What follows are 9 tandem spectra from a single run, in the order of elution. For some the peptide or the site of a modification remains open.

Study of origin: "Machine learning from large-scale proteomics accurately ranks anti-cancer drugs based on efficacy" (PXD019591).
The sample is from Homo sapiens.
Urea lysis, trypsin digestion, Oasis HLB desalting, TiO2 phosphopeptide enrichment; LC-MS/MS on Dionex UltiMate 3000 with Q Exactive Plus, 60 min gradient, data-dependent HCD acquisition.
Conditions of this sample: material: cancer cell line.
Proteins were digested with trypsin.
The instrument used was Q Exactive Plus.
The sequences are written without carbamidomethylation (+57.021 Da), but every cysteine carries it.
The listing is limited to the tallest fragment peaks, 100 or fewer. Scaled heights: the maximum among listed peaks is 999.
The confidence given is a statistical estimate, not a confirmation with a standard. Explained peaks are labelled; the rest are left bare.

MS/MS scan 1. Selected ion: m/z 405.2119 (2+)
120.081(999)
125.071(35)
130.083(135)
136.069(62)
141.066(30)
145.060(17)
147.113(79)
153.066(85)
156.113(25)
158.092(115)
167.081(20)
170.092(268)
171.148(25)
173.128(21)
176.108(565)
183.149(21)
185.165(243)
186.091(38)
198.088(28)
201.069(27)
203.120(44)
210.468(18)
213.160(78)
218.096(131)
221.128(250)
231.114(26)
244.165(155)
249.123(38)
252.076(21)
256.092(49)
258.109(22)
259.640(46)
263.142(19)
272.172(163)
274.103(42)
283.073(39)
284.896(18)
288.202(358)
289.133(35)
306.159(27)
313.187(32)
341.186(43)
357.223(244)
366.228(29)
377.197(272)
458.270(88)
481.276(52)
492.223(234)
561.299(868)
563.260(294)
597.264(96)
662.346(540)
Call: not identified

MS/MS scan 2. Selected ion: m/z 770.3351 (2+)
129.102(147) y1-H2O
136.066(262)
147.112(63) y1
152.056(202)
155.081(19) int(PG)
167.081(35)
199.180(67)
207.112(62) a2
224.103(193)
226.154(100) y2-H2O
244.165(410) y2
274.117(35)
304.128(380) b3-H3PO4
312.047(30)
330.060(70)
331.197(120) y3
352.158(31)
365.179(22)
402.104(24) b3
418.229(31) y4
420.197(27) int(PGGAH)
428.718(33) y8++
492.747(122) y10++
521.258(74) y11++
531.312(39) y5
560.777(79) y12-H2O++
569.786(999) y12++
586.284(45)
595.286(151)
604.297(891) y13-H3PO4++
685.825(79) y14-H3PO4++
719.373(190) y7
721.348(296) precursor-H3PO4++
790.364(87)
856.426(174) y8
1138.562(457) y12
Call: AYS[+79.9663]PGGAHGMLSSPK (0.99)
Chemical formula: C63H99N18O23PS; Matched intensity: 80%; Termini: one end was not made by the enzyme

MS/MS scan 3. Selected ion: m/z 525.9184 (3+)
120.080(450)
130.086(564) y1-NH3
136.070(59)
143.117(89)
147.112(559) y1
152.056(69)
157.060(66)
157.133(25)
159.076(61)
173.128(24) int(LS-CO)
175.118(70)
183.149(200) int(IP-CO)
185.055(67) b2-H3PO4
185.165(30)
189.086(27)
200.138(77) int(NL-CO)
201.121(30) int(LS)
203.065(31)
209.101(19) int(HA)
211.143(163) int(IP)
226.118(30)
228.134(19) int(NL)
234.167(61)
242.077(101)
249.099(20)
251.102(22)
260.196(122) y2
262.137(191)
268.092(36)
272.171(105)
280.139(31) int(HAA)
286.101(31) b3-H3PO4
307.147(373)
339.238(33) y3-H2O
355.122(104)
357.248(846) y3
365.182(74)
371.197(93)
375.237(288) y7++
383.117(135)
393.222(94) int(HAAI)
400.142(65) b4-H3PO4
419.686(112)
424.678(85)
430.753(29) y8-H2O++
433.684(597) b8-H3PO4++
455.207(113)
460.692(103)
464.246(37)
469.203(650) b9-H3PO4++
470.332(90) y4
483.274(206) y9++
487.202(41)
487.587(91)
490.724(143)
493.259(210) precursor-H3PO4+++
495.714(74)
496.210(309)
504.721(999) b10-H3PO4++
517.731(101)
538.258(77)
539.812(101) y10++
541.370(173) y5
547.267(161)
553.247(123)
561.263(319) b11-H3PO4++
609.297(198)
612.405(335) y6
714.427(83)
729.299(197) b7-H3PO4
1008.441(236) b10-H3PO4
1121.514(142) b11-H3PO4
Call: S[+79.9663]DTNLSEHAAIPLK (0.80); or SDT[+79.9663]NLSEHAAIPLK (0.15)

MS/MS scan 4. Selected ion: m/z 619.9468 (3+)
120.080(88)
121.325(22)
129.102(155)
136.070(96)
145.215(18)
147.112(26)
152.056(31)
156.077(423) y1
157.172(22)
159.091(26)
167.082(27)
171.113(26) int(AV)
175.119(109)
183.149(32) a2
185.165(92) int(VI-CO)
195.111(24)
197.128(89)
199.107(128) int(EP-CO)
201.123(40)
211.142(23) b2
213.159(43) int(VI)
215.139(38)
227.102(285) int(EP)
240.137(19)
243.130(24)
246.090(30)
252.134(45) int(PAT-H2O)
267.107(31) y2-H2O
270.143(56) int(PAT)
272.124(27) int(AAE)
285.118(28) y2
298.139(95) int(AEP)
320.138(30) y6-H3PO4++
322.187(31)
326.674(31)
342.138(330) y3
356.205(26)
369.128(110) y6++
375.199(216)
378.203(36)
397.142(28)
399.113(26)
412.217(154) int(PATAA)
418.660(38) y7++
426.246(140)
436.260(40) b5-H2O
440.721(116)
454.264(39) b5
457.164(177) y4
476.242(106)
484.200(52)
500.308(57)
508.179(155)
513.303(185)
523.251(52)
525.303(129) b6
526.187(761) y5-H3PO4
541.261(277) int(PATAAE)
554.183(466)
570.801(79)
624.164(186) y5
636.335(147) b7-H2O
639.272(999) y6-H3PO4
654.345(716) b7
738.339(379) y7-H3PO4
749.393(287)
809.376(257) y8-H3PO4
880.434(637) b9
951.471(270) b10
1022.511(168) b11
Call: LPATAAEPEAAVIS[+79.9663]N[+0.9840]GEH (0.90)
Chemical formula: C76H121N20O32P; Matched intensity: 71%

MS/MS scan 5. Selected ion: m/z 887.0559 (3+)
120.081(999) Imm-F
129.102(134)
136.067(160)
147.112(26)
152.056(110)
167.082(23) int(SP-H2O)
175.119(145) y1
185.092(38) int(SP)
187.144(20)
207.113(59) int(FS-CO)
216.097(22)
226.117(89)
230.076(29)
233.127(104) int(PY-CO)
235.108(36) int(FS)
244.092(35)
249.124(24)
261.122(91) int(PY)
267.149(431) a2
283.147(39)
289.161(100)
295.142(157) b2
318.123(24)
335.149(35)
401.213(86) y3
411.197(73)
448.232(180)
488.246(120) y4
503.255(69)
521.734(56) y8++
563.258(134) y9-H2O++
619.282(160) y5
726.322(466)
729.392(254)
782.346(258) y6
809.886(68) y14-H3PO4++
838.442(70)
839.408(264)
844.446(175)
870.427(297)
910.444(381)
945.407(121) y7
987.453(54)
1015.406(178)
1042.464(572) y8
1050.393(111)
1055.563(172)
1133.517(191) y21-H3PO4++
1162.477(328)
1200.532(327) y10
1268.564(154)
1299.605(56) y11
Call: FFSSETTAAHS[+79.9663]LVGTPYYMSPER with an M+1 precursor (0.95)
Chemical formula: C116H169N28O40PS; Matched intensity: 51%

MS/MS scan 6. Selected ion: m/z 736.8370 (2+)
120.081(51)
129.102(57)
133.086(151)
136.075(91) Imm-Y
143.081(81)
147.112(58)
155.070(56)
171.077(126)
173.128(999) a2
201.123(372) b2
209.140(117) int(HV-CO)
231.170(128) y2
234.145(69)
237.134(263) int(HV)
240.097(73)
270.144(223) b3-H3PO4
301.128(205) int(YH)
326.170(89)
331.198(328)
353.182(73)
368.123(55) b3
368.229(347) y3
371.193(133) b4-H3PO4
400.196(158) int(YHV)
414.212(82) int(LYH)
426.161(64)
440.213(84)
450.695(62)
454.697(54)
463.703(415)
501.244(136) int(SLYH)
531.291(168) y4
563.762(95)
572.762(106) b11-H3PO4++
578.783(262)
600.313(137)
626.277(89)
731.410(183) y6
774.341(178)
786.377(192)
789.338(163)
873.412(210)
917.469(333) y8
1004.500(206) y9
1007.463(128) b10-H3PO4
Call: SLS[+79.9663]TSGESLYHVL (0.95)
Chemical formula: C61H98N15O25P; Matched intensity: 58%; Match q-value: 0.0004; Termini: one end was not made by the enzyme

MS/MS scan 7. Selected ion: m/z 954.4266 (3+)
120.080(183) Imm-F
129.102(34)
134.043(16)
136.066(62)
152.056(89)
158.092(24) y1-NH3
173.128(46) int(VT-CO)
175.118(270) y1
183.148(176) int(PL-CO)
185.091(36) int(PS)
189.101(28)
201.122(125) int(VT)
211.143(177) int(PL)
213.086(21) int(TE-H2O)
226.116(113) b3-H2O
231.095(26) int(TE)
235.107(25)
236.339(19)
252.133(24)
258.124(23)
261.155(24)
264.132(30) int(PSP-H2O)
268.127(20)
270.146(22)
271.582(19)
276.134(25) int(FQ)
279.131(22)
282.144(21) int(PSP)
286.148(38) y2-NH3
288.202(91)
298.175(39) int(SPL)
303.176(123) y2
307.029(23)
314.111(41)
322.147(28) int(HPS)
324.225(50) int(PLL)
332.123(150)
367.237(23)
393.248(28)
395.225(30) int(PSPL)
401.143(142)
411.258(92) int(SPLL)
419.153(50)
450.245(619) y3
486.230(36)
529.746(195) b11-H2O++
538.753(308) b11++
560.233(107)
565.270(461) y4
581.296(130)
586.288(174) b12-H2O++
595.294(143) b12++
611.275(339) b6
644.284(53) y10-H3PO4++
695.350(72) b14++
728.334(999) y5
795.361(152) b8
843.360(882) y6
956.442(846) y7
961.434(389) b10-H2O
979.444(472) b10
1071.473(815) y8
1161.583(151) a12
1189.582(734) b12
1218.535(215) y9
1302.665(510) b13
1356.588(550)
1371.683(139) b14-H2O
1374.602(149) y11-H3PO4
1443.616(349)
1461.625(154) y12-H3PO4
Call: GSVTEHPSPSPLLSSS[+79.9663]FDLDYDFQR (0.85); or GSVTEHPSPSPLLSS[+79.9663]SFDLDYDFQR (0.15)
Chemical formula: C123H182N31O46P; Matched intensity: 83%; Termini: one end was not made by the enzyme

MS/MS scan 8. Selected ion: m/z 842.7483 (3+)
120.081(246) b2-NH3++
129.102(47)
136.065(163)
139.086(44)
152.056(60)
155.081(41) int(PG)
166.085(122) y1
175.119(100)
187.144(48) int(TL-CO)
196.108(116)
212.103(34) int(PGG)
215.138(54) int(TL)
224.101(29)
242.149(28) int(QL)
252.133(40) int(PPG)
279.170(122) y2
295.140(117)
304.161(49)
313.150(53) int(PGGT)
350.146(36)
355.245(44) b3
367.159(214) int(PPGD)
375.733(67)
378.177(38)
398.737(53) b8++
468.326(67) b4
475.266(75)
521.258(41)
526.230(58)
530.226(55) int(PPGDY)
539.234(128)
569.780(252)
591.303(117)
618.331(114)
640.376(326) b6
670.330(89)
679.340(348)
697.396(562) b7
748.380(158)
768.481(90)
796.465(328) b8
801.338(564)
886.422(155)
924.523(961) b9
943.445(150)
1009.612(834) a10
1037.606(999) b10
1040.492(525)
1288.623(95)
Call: RVVLGDGVQLPPGDYSTT[+79.9663]PGGTLF (0.50); or RVVLGDGVQLPPGDYS[+79.9663]TTPGGTLF (0.20); or RVVLGDGVQLPPGDY[+79.9663]STTPGGTLF (0.10); or RVVLGDGVQLPPGDYST[+79.9663]TPGGTLF (0.10)

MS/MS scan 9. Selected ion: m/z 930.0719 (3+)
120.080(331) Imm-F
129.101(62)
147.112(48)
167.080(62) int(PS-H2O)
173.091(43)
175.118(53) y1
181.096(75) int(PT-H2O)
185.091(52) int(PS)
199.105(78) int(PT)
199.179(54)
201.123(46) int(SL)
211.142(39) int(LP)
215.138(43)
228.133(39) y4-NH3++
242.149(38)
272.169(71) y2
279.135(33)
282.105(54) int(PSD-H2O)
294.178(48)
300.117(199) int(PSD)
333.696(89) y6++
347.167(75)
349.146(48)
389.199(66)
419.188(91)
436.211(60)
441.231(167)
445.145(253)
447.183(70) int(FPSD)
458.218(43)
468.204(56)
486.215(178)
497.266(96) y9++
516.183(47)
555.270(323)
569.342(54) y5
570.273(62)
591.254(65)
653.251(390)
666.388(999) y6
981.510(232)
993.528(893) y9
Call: S[+79.9663]FDQDSDVDIFPSDFPTEPPSLPR (0.30); or SFDQDSDVDIFPS[+79.9663]DFPTEPPSLPR (0.20); or SFDQDS[+79.9663]DVDIFPSDFPTEPPSLPR (0.10); or anything else (0.40)